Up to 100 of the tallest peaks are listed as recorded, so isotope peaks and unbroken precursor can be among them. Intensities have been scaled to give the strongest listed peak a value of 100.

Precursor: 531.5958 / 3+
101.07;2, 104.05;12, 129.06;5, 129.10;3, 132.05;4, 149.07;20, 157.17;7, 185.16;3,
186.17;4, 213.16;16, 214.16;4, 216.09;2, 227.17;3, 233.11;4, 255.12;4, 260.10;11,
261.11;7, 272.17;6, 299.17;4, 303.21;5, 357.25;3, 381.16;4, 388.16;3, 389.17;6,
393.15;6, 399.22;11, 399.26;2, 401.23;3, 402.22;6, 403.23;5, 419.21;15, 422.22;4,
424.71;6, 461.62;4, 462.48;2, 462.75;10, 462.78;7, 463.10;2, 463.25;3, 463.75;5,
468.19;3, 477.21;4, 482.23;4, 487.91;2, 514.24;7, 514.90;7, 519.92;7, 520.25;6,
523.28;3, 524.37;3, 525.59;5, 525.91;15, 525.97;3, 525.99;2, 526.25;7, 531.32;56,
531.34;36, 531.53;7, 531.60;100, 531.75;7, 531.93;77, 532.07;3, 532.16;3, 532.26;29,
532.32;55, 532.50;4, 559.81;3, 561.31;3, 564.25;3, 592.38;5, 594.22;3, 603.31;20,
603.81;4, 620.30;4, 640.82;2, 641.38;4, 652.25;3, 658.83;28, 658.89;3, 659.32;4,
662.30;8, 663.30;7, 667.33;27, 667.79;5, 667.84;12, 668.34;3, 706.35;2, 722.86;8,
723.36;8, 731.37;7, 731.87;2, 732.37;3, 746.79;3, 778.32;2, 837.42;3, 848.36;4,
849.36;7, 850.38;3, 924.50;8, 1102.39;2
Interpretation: MQQSGHPWSGPKPR [almost certain, 99%]
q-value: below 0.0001; From protein: Peroxisomal bifunctional enzyme (EHHADH, Q08426); Neutral mass: 1591.766 Da
Annotated peaks:
- 272.17: y2 +PR
- 641.38: y6
- 924.50: y8 +PW
- 462.75: y8^2
- 603.31: y11^2 +SGH
- 667.33: y12^2 +Q
- 731.37: y13^2 +Q
- 487.91: y13^3
- 260.10: b2 +MQ
- 388.16: b3 +Q
- 658.83: y12-NH3^2
- 722.86: y13-NH3^2
- 652.25: b6-NH3
- 468.19: b8-NH3^2
- 525.59: precursor-H2O^3
- 525.91: precursor-NH3^3
- 531.60: precursor^3
- 101.07: imm Q
- 104.05: imm M
- 463.25: y8^2 13C
- 526.25: precursor-NH3^3 13C
- 531.93: precursor^3 13C
- 532.26: precursor^3 13C2
- 603.81: y11^2 13C
- 723.36: y13-NH3^2 13C
- 731.87: y13^2 13C
- 732.37: y13^2 13C2

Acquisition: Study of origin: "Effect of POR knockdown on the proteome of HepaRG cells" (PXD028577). Taxonomy: Homo sapiens. Proteomic effects of CRISPR/Cas9-mediated POR knockdown in the human hepatic cell line HepaRG were studied. Two independent POR knockdown lines were compared with a vector control line using label-free LC-MS/MS, with three biological replicates each. Experimental condition: strain: HepaRG; material: differentiated HepaRG cells; genotype: vector control. Digestion was done with trypsin. For these measurements the instrument was 6550 iFunnel Q-TOF LC/MS.